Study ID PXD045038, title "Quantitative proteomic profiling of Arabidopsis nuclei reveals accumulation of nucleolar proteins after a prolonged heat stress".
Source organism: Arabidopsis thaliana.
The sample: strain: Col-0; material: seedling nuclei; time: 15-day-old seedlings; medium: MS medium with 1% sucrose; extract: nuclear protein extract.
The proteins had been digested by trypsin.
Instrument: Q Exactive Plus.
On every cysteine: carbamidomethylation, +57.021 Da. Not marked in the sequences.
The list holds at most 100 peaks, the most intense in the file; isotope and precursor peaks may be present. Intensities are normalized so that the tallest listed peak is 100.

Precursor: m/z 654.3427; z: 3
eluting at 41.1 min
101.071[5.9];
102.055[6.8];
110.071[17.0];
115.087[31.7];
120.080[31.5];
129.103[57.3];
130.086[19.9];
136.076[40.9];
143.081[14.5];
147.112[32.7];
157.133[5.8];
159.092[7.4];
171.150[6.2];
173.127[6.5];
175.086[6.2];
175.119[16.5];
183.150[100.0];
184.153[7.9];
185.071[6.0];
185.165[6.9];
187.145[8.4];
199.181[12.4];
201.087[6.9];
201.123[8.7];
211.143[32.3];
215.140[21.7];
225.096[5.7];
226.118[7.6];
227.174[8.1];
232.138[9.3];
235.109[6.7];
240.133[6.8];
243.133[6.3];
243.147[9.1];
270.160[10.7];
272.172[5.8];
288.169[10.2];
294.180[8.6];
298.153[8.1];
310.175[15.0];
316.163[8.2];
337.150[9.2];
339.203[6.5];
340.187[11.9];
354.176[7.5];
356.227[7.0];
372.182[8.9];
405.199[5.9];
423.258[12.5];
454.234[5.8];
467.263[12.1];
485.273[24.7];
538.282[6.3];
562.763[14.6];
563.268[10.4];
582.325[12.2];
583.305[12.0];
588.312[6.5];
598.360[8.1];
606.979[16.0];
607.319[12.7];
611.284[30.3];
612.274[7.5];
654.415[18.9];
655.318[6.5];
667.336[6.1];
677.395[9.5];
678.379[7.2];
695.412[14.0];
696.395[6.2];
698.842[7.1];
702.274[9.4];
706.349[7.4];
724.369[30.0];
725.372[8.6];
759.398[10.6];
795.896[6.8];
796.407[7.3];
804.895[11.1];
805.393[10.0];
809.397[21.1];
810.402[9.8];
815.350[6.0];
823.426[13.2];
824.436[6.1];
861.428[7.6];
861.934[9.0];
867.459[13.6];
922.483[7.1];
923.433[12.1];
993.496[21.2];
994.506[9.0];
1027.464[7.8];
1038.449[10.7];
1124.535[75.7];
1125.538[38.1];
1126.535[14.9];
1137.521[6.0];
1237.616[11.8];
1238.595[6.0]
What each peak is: 102.055 immonium E, 115.087 a2, 129.103 y1-H2O, 130.086 y1-NH3, 136.076 immonium Y, 143.081 b2, 147.112 y1, 240.133 b3, 310.175 y2, 340.187 internal-PIE, 356.227 internal-NKL, 423.258 y3, 538.282 y4, 562.763 y9^2+, 563.268 y9^2+ 13C, 582.325 internal-PIENK, 606.979 y15^3+, 607.319 y15^3+ 13C, 667.336 y5, 702.274 internal-PCSLED, 795.896 y13-H2O^2+, 804.895 y13^2+, 805.393 y13^2+ 13C, 861.428 y14^2+, 861.934 y14^2+ 13C, 867.459 y7, 1027.464 y8, 1124.535 y9, 1125.538 y9 13C, 1126.535 y9 13C2, 1237.616 y10
Proposed sequence: AAPIENKLPCSLEDLYK
Assignment confidence: 0.99
Next best: none in contention
PTMs: only the fixed ones; Mass error: +4.4 ppm; Matched intensity: 40%; Bonds covered: 12 of 16; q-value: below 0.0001